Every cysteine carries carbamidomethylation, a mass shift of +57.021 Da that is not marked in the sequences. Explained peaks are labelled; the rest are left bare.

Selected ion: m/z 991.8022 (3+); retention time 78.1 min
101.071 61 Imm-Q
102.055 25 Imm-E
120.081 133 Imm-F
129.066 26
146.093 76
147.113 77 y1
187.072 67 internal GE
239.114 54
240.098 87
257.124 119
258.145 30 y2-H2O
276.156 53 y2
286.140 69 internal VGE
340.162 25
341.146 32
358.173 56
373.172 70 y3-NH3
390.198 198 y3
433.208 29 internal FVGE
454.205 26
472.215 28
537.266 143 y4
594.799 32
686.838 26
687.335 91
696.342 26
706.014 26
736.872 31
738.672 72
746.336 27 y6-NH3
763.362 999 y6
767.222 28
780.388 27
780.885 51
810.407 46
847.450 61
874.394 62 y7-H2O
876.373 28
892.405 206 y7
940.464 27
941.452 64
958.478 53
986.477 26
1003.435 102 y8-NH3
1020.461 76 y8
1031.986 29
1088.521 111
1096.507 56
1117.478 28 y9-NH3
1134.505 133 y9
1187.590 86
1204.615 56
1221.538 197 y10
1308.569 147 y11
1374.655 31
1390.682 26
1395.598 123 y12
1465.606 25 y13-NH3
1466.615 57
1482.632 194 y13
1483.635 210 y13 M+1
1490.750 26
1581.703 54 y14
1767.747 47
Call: [+42.0106]-FQRLNKMFVGEVSSSSNQEPEFNEK
Certainty: good, 95%
Formula: C129H197N35O44S | Precursor error: -4.3 ppm | Explained intensity: 67% | Cleavages seen: 13 of 24 | Protein match: Tumor protein p53-inducible nuclear protein 1 (TP53INP1, Q96A56) | Measured neutral mass: 2972.385 Da | Order not shown by the fragments: F1-E11, P20-E21

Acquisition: Sampled organism(s): Homo sapiens. Recorded for this sample: strain: U2OS; material: cells; method: Q Exactive HF. Protein digestion was performed with trypsin. The data were collected using HCD fragmentation.